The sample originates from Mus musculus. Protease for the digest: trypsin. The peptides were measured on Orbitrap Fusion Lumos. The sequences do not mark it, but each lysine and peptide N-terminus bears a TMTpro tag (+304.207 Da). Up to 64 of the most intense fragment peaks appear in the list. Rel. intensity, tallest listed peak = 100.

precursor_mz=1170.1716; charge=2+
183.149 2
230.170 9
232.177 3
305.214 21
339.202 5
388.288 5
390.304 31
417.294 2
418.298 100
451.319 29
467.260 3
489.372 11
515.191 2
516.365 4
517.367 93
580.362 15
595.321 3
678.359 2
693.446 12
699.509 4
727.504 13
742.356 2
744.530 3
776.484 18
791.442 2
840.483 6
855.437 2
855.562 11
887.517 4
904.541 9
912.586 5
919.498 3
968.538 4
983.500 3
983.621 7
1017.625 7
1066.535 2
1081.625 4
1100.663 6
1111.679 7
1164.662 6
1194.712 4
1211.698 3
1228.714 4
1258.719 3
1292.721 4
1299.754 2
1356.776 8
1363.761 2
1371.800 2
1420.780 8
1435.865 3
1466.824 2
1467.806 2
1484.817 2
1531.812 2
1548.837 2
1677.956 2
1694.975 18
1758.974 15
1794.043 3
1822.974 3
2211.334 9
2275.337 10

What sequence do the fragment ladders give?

A neutral mass of 2338.329 Da follows from the precursor at m/z 1170.1716 with charge 2+.

The y series goes from the C-terminus, and its starting value is water plus a proton (19.018):
y1 451.319: +432.301 = K(+304.21)
y2 580.362: +129.043 = E
y3 693.446: +113.084 = L/I
y4 840.483: +147.037 = M(+15.99)
y5 968.538: +128.055 = Q
y6 1081.625: +113.087 = L/I
y ion 1822.974: +741.349 = an unread stretch
Delta mass, final y ion to intact peptide (MH+): 516.36 = a gap, perhaps L/I + V, after taking off the terminal +304.21

Beginning at a proton (1.007), read the b ions from the N-terminus:
b1 418.298: +417.291 = L/I with the terminal +304.21
b2 517.367: +99.069 = V
b4 727.504: +210.137 = a gap, perhaps L/I + P
b5 855.562: +128.058 = Q
b6 912.586: +57.024 = G
b7 983.621: +71.035 = A
b8 1111.679: +128.058 = Q
b9 1258.719: +147.040 = M(+15.99)
b10 1371.800: +113.081 = L/I

These singly charged ions give only part of the sequence: LV(210.137 Da)QGAQM(+15.99)LQM(+15.99)LEK. Mass does not tell L from I, so L stands for either.

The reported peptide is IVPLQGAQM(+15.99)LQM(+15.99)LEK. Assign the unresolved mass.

210.137: PL, 210.137 by calculation
Total: 2338.325 Da calculated, 2338.329 Da from the precursor.

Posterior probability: 99%
Peak assignments:
* 451.319 = y1
* 580.362 = y2
* 693.446 = y3
* 840.483 = y4
* 968.538 = y5
* 1081.625 = y6
* 1822.974 = y13
* 418.298 = b1
* 517.367 = b2
* 727.504 = b4
* 855.562 = b5
* 912.586 = b6
* 983.621 = b7
* 1111.679 = b8
* 1258.719 = b9
* 1371.800 = b10
* 776.484 = y4-64
* 904.541 = y5-64
* 1017.625 = y6-64
* 1164.662 = y7-64
* 1292.721 = y8-64
* 1363.761 = y9-64
* 1420.780 = y10-64
* 1548.837 = y11-64
* 1758.974 = y13-64
* 1194.712 = b9-64
* 1435.865 = b11-64
* 390.304 = a1
* 489.372 = a2
* 699.509 = a4
* 339.202 = internal PLQ
* 467.260 = internal PLQGA
* 595.321 = internal PLQGAQ
* 305.214 = cleaved tag